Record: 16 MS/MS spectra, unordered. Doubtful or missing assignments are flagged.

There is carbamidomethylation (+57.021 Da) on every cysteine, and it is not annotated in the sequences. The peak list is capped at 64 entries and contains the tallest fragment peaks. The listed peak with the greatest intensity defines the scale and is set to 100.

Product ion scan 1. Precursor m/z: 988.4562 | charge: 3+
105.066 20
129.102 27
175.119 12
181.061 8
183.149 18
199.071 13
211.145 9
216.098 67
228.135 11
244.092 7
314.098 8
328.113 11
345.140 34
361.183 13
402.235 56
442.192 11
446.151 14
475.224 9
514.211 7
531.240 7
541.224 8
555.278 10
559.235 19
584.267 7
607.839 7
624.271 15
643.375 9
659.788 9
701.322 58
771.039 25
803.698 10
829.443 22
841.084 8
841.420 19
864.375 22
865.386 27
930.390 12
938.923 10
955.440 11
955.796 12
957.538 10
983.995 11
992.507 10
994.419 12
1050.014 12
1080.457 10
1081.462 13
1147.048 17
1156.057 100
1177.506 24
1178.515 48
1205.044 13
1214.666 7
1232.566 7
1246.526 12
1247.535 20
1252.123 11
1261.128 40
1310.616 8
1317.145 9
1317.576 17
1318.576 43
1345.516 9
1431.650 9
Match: no confident match
Precursor neutral mass: 2962.347 Da

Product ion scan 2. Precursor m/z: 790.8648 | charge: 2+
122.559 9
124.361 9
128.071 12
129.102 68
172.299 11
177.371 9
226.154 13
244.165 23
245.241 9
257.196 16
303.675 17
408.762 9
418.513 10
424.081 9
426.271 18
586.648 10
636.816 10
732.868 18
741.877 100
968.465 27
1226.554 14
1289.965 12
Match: not identified
Precursor neutral mass: 1579.715 Da

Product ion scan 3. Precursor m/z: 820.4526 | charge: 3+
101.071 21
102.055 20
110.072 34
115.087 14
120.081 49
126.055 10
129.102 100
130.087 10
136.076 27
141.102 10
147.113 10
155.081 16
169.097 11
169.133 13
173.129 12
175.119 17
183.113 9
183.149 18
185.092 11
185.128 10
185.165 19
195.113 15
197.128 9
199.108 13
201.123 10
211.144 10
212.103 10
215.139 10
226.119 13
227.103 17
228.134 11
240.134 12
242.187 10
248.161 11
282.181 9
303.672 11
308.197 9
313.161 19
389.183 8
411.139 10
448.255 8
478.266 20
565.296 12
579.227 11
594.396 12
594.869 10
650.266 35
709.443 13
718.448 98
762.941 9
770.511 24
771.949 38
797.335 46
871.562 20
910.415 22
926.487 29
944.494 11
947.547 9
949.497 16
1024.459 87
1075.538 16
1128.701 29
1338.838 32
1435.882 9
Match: RSS(+79.97)PAAFINPPIGTVTPALKLTK - 70%; RS(+79.97)SPAAFINPPIGTVTPALKLTK - 25%
The peaks do not settle the modification site.
Taxon: Homo sapiens; Precursor neutral mass: 2458.336 Da
Peak assignments, assuming the first:
  120.081 immonium F
  129.102 y1-H2O
  130.087 y1-NH3
  141.102 int. PA-CO
  147.113 y1
  169.097 int. PA
  173.129 int. TV-CO
  183.113 int. TV-H2O
  183.149 int. PI-CO
  185.128 int. AL
  195.113 int. PP
  197.128 int. LT-H2O
  199.108 int. TP
  201.123 int. TV
  211.144 int. PI
  212.103 int. NP
  215.139 int. LT
  228.134 int. IN
  240.134 int. PAA
  242.187 int. LK
  248.161 y2
  282.181 int. PAL
  308.197 int. PPI
  313.161 b3-H3PO4
  411.139 b3
  579.227 b5
  650.266 b6
  709.443 y14-H2O++
  718.448 y14++
  770.511 y7
  797.335 b7
  871.562 y8
  910.415 b8
  926.487 b9-H3PO4
  1024.459 b9
  1128.701 y11
  1338.838 y13
  1435.882 y14

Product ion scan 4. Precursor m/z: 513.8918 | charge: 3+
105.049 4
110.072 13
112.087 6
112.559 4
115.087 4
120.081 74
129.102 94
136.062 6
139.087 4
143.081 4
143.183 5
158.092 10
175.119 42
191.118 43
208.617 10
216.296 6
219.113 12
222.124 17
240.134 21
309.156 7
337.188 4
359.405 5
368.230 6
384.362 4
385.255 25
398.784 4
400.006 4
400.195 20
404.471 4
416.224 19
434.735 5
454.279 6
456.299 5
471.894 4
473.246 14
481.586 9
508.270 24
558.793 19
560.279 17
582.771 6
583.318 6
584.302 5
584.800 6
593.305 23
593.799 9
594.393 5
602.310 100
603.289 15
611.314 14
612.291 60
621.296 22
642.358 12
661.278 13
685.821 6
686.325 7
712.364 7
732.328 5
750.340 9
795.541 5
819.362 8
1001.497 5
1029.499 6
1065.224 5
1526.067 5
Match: AFSSRSYT(+79.97)SGPGSR - 60%; AFSSRS(+79.97)YTSGPGSR - 15%; AFSS(+79.97)RSYTSGPGSR - 10%; AFS(+79.97)SRSYTSGPGSR - 10%
The peaks do not settle the modification site.
Taxon: Homo sapiens; Precursor neutral mass: 1538.654 Da
Peak assignments, assuming the first:
  112.087 immonium R-NH3
  120.081 immonium F
  158.092 y1-NH3
  175.119 y1
  191.118 a2
  208.617 y4++
  219.113 b2
  400.195 b7++
  416.224 y4
  473.246 y5
  560.279 y6
  612.291 y12-H3PO4++
  661.278 y12++
  685.821 y13-H3PO4++
  686.325 y13-H3PO4++ M+1

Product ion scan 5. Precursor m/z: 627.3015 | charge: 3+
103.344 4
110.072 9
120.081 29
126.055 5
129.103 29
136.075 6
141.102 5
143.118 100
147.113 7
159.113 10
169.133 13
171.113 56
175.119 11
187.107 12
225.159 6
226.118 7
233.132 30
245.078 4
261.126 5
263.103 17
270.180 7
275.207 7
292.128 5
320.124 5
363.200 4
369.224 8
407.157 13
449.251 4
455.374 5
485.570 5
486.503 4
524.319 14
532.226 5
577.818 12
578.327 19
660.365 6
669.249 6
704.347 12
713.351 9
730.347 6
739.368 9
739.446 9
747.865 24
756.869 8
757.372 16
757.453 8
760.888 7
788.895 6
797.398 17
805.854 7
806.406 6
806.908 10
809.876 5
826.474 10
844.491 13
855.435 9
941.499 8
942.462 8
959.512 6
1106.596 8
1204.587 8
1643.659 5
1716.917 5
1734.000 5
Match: AVVSGFDFDSPTSS(+79.97)KKK - 40%; AVVSGFDFDSPTS(+79.97)SKKK - 35%; AVVSGFDFDSPT(+79.97)SSKKK - 20%
The peaks do not settle the modification site.
Taxon: Homo sapiens; Precursor neutral mass: 1878.883 Da
Peak assignments, assuming the first:
  120.081 immonium F
  129.103 y1-H2O
  143.118 a2
  147.113 y1
  159.113 int. VS-CO
  171.113 b2
  187.107 int. VS
  263.103 int. FD
  270.180 b3
  275.207 y2
  292.128 int. SGF
  320.124 int. GFD
  407.157 int. SGFD
  713.351 y13-H3PO4++
  756.869 y14-H3PO4++
  757.453 y7-H3PO4
  805.854 y14++
  806.406 y15-H3PO4++
  806.908 y15-H3PO4++ M+1
  844.491 y8-H3PO4
  855.435 y7
  942.462 y8
  959.512 y9-H3PO4
  1106.596 y10-H3PO4

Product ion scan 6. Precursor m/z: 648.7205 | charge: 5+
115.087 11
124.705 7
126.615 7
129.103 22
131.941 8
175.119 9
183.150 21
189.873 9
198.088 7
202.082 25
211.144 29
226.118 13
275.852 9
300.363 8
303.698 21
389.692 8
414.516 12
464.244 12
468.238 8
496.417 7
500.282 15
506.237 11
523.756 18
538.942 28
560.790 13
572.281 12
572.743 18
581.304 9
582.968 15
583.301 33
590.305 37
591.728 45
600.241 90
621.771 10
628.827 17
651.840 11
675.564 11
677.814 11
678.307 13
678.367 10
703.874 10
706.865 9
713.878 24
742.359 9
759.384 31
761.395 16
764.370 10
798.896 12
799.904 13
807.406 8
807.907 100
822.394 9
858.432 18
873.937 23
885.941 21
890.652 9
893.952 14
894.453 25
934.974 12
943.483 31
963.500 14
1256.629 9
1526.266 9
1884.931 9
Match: unidentified
Precursor neutral mass: 3238.566 Da

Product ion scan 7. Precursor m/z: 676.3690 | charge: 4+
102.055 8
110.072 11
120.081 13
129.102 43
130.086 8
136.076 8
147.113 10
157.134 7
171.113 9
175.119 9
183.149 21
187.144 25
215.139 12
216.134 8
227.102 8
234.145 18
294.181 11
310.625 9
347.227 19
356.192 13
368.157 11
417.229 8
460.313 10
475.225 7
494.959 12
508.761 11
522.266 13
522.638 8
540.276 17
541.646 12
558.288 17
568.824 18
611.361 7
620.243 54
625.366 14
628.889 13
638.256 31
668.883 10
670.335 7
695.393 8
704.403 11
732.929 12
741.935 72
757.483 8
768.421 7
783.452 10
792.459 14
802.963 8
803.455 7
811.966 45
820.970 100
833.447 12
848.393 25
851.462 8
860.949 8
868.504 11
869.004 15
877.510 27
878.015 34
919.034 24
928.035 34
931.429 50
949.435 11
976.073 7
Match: KASS(+79.97)PSPLTIGTPESQRKPSIILSK - 70%; KAS(+79.97)SPSPLTIGTPESQRKPSIILSK - 20%; KASSPS(+79.97)PLTIGTPESQRKPSIILSK - 10%
The peaks do not settle the modification site.
Taxon: Homo sapiens; Precursor neutral mass: 2701.447 Da
Peak assignments, assuming the first:
  102.055 immonium E
  129.102 y1-H2O
  130.086 y1-NH3
  147.113 y1
  171.113 int. IG
  187.144 int. LT-CO
  215.139 int. LT
  216.134 y2-H2O
  227.102 int. PE
  234.145 y2
  310.625 b6-H2O++
  347.227 y3
  356.192 b4-H3PO4
  368.157 b7++
  460.313 y4
  475.225 b9++
  494.959 y13+++
  540.276 b6-H3PO4
  620.243 b6-H2O
  628.889 y11++
  638.256 b6
  732.929 y13-H2O++
  741.935 y13++
  757.483 y7
  783.452 y14-H2O++
  792.459 y14++
  811.966 y15-H2O++
  820.970 y15++
  848.393 b8
  851.462 b9-H3PO4
  868.504 y16-H2O++
  869.004 y16-NH3++
  877.510 y16++
  878.015 y16++ M+1
  919.034 y17-H2O++
  928.035 y17++
  931.429 b9-H2O
  949.435 b9
  976.073 y18-NH3++

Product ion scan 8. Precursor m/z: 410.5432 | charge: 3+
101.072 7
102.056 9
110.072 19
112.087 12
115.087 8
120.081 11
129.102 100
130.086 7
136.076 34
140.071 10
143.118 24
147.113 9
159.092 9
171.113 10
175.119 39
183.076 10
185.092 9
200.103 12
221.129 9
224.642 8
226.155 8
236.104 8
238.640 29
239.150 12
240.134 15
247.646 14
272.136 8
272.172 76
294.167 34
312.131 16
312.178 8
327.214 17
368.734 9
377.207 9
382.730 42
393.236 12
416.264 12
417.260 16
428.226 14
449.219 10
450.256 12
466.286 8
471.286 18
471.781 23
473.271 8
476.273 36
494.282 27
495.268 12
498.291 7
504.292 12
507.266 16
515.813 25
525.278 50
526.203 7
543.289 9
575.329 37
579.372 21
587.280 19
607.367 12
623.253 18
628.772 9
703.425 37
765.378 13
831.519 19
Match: RHVTLPSS(+79.97)PR - 85%; RHVTLPS(+79.97)SPR - 15%
The peaks do not settle the modification site.
Elemental formula: C49H85N18O17P; Mass error: +0.0 ppm; Taxon: Homo sapiens; Precursor neutral mass: 1228.608 Da
Peak assignments, assuming the first:
  110.072 immonium H
  112.087 immonium R-NH3
  175.119 y1
  238.640 b4-H2O++
  247.646 b4++
  272.172 y2
  294.167 b2
  312.131 y5++
  393.236 b3
  428.226 y4-H3PO4
  466.286 a4
  476.273 b4-H2O
  494.282 b4
  525.278 y5-H3PO4
  526.203 y4
  579.372 a5
  607.367 b5
  623.253 y5

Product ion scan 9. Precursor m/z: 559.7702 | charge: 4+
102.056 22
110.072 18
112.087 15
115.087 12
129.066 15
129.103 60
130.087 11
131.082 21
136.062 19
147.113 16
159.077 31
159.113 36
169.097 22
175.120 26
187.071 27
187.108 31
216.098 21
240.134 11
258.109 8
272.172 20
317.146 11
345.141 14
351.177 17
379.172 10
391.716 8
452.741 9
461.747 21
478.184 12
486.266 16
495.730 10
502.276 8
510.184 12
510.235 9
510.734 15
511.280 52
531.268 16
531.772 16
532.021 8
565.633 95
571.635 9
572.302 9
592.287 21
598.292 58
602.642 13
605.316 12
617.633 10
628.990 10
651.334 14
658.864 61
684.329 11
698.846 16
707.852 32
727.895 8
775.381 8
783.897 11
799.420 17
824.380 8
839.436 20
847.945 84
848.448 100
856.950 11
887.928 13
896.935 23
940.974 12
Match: no peptide assigned
Precursor neutral mass: 2235.052 Da

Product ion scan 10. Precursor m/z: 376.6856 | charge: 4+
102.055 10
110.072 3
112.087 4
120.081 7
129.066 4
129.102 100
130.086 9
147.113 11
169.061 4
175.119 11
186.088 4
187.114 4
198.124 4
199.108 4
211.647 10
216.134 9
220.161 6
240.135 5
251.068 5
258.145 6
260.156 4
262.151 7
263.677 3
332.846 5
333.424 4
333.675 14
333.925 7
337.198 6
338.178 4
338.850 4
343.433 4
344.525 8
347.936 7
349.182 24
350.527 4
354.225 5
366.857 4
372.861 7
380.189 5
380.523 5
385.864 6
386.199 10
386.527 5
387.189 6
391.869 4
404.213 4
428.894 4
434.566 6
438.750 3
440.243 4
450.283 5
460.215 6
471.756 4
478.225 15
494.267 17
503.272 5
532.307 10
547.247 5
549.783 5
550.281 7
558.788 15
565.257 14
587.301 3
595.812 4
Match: SKGQES(+79.97)FKKQEK - 99%
Elemental formula: C61H103N18O24P; Mass error: +0.2 ppm; Taxon: Homo sapiens; Precursor neutral mass: 1502.713 Da
Peak assignments:
  102.055 immonium E
  120.081 immonium F
  129.102 y1-H2O
  130.086 y1-NH3
  147.113 y1
  198.124 b2-H2O
  199.108 b2-NH3
  216.134 b2
  258.145 y2-H2O
  386.199 y3-H2O
  387.189 y3-NH3
  404.213 y3
  438.750 y7-H3PO4++
  503.272 y8-H3PO4++
  532.307 y4
  595.812 y10-H3PO4++

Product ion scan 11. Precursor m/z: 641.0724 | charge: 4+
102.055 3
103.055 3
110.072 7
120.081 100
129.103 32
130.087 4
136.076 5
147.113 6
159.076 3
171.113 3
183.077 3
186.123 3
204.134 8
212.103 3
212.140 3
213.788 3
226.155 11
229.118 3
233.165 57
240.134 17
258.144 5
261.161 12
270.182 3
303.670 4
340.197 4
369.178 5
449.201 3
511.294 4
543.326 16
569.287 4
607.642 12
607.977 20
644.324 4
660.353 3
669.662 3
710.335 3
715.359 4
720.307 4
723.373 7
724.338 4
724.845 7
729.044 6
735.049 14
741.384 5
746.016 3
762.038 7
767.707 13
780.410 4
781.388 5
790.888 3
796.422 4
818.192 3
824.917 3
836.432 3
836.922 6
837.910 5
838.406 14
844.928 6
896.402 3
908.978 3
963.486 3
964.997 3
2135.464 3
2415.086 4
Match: unassigned
Precursor neutral mass: 2560.260 Da

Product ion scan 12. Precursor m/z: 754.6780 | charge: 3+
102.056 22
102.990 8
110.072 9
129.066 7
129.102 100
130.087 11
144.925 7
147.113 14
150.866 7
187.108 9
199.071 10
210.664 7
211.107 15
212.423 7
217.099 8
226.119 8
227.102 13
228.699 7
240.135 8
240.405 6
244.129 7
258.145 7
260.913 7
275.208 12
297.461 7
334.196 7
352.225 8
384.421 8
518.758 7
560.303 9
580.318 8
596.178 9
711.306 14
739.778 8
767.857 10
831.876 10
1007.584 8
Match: not identified
Precursor neutral mass: 2261.012 Da

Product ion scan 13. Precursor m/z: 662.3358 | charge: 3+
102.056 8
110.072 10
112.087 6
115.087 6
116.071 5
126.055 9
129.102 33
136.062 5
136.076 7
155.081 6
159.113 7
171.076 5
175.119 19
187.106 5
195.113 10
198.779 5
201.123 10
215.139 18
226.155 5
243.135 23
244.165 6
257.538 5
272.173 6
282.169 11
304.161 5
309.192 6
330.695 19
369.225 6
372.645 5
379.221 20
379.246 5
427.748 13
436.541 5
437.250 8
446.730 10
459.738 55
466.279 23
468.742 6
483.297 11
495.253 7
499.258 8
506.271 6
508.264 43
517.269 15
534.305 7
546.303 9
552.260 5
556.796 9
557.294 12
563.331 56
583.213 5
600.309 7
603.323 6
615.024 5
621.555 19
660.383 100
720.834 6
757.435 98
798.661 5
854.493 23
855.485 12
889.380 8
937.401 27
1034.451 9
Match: LESTS(+79.97)PKGGPPPPPPPPPR - 70%; LEST(+79.97)SPKGGPPPPPPPPPR - 15%; LES(+79.97)TSPKGGPPPPPPPPPR - 15%
The peaks do not settle the modification site.
Taxon: Homo sapiens; Precursor neutral mass: 1983.986 Da
Peak assignments, assuming the first:
  102.056 immonium E
  112.087 immonium R-NH3
  155.081 int. GP
  175.119 y1
  195.113 int. PP
  215.139 a2
  226.155 int. PK
  243.135 b2
  272.173 y2
  282.169 y5++
  330.695 y6++
  369.225 y3
  379.221 y7++
  427.748 y8++
  437.250 int. PKGGP
  466.279 y4
  468.742 b10-H3PO4++
  517.269 b11-H3PO4++
  534.305 int. PKGGPP
  546.303 y5-NH3
  563.331 y5
  660.383 y6
  757.435 y7
  854.493 y8
  855.485 y8 M+1
  937.401 b9
  1034.451 b10

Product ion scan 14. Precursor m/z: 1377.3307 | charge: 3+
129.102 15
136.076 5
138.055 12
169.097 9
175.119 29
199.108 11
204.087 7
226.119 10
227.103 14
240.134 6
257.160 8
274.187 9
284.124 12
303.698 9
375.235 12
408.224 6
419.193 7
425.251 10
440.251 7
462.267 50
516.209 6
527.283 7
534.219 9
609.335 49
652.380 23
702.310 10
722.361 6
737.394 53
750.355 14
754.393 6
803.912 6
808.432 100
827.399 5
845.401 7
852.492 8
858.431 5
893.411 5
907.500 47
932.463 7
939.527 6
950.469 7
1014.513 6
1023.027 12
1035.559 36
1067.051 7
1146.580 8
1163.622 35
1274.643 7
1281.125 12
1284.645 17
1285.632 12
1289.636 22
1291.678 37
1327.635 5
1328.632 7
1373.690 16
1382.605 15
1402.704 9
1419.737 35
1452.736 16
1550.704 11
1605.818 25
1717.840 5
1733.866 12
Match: unknown
Precursor neutral mass: 4128.970 Da

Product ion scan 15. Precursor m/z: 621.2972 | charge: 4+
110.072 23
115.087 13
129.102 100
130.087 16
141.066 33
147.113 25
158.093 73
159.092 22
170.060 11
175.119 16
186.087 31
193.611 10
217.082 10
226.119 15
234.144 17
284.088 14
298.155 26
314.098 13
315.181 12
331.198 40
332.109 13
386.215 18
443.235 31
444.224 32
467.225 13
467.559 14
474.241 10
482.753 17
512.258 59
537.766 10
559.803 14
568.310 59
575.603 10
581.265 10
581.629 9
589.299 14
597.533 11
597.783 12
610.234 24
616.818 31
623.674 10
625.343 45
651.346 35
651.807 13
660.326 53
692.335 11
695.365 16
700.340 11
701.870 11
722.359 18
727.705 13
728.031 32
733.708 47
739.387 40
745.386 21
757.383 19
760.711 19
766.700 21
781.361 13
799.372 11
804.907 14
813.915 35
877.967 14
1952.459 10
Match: NADSEIKHSTPS(+79.97)PTRYSLSPSK - 85%; NADSEIKHSTPSPTRYSLS(+79.97)PSK - 5%
The peaks do not settle the modification site.
Elemental formula: C102H165N30O40P; Mass error: +2.4 ppm; Taxon: Homo sapiens; Precursor neutral mass: 2481.160 Da
Peak assignments, assuming the first:
  110.072 immonium H
  129.102 y1-H2O
  130.087 y1-NH3
  147.113 y1
  158.093 a2
  186.087 b2
  234.144 y2
  284.088 b3-NH3
  314.098 int. DSE-H2O
  331.198 y3
  332.109 int. DSE
  467.225 y12+++
  467.559 y12+++ M+1
  568.310 y10++
  575.603 y15+++
  651.346 y12-H3PO4++
  651.807 y11++
  700.340 y12++
  701.870 y13-H3PO4++
  745.386 y14-H3PO4++
  813.915 y15-H3PO4++
  877.967 y16-H3PO4++

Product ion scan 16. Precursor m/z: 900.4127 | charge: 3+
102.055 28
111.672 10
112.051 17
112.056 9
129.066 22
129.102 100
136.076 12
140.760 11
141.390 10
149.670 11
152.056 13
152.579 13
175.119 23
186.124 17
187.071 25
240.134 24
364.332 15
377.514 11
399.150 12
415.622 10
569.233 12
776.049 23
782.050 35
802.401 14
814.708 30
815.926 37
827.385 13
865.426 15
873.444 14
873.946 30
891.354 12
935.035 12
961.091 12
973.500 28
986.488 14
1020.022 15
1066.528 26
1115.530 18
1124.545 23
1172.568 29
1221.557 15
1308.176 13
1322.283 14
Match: unknown
Precursor neutral mass: 2698.216 Da

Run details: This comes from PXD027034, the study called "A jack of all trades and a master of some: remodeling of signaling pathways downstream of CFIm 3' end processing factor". Sampled organism(s): Homo sapiens. Urea lysis, reduction and alkylation, Lys-C/trypsin digestion, C18 desalting, TMT 6-plex labelling, IMAC phosphopeptide enrichment; nano-LC C18 90 min gradient, Q Exactive HF, top-10 data-dependent acquisition. The measurements were made on Q Exactive HF.